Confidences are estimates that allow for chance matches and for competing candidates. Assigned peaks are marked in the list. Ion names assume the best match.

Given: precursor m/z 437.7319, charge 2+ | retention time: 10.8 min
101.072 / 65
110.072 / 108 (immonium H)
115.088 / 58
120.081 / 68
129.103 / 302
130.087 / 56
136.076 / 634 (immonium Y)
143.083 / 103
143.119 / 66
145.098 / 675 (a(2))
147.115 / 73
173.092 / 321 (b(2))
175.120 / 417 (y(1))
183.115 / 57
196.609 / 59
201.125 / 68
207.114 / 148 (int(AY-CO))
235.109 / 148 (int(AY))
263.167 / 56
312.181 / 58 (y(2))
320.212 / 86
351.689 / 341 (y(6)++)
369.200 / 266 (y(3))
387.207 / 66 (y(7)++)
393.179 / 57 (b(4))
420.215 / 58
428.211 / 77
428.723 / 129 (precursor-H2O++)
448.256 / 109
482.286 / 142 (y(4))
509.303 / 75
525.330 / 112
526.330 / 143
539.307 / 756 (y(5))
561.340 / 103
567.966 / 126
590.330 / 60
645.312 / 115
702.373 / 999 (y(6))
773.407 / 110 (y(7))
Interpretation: TAYGIGHR (near certain)
Chemical formula: C38H59N13O11
Monoisotopic mass: 873.4457 Da
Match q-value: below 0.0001
Protein match: Putative nickel insertion protein (larC, A0A4P6HIT6)
Precursor neutral mass: 873.449 Da

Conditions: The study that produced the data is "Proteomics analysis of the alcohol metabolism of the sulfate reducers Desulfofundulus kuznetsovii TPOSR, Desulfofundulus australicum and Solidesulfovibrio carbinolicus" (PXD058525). Recorded for this sample: material: cells; genotype: wild type; treatment: electron donor: methanol; dose: 20 mM; medium: sulfate basal medium with cobalt and vitamin B12; time: mid-exponential phase. Digest: trypsin. Instrument: Orbitrap Exploris 480, HCD.